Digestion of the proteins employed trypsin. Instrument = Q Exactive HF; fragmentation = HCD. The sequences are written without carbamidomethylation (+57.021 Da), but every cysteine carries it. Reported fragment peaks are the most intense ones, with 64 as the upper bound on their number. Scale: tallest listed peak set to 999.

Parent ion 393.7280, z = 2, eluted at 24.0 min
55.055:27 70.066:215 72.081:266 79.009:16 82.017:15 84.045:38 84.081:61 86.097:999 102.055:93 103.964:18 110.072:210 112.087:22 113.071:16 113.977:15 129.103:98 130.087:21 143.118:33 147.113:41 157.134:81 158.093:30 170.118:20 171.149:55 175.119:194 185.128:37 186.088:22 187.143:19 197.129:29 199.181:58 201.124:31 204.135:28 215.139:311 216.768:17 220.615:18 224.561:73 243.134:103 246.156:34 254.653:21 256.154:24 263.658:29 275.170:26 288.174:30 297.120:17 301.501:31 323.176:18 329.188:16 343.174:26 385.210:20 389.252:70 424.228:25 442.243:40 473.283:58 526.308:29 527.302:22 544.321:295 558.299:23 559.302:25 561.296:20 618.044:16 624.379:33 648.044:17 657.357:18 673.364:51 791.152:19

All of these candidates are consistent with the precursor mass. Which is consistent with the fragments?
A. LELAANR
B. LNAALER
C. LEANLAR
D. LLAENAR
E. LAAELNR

C
b and y ions that find a matching peak: 4 for A, 2 for B, 6 for C, 3 for D and 4 for E.

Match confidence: 90%
Marked peaks:
175.119: y1 +R
246.156: y2 +A
473.283: y4 +NL
544.321: y5 +A
673.364: y6 +E
243.134: b2 +LE
158.093: y1-NH3
215.139: a2
385.210: parent-NH3^2
157.134: int LA-CO
185.128: int LA
186.088: int AN
84.045: immonium E-H2O
86.097: immonium L/I
102.055: immonium E
112.087: immonium R-NH3